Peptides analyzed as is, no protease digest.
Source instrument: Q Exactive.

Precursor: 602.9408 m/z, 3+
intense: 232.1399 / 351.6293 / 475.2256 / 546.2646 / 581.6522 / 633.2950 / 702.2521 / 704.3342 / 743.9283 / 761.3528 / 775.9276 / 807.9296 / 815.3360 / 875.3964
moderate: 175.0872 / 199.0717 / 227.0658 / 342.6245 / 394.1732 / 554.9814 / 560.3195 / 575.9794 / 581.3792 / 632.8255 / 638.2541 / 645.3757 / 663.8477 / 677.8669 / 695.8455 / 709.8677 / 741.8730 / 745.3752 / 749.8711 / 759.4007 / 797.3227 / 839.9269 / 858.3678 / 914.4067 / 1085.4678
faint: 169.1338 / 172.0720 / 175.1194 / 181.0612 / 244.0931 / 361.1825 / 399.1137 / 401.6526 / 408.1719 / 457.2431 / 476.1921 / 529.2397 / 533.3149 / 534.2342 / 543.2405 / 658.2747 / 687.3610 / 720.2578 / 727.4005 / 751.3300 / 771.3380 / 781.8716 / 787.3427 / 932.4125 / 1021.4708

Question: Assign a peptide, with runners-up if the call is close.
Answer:
1. EDGDM[Oxidation]RLVNGASANEGR (confidence 99%)

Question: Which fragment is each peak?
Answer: y1 at 175.1194, y2 at 232.1399, y3 at 361.1825, y4 at 475.2256, y5 at 546.2646, y6 at 633.2950, y7 at 704.3342, y8 at 761.3528, y9 at 875.3964, y13++ at 695.8455, y15++ at 781.8716, b6 at 720.2578, b8 at 932.4125, y5-NH3 at 529.2397, y9-NH3 at 858.3678, y13-CH4SO++ at 663.8477, y15-CH4SO++ at 749.8711, b2-H2O at 227.0658, b4-H2O at 399.1137, b6-H2O at 702.2521, b6-H2O++ at 351.6293, b7-H2O at 815.3360, b7-H2O++ at 408.1719, b8-H2O at 914.4067, b10-H2O at 1085.4678, b10-H2O++ at 543.2405, NG internal at 172.0720, NE internal at 244.0931, GDM[Oxidation]R internal at 476.1921

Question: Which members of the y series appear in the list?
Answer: y1, y2, y3, y4, y5, y6, y7, y8, y9, y13 and y15.

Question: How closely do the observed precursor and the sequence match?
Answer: The m/z calculates to 602.9394, so the error is +2.4 ppm.

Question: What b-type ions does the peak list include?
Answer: b6 and b8.